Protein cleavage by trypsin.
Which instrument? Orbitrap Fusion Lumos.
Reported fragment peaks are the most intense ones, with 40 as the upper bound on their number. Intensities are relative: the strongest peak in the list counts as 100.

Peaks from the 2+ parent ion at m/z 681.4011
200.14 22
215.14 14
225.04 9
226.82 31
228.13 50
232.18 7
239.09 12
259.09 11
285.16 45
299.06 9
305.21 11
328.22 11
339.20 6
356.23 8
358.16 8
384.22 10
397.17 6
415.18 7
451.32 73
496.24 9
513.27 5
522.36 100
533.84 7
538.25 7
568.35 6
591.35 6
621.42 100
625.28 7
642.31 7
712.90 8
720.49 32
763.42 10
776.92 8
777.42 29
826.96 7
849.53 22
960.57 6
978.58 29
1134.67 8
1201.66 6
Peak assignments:
a2 200.14
b2 228.13
internal EE 259.09
b3 285.16
tag ion 305.21
a4 356.23
internal VEE 358.16
b4 384.22
internal GVEE 415.18
y1 451.32
b5-NH3 496.24
b5 513.27
y2 522.36
y3 621.42
b6-NH3 625.28
b6 642.31
y4 720.49
y5 849.53
y6-H2O 960.57
y6 978.58
y8 1134.67
Peptide: NLGVEEVVAK(+304.21)
Reliability: 0.99
PTMs: a TMTpro tag on K10
Mass error: -0.8 ppm
Bonds covered: 8 of 9
Precursor neutral mass: 1360.788 Da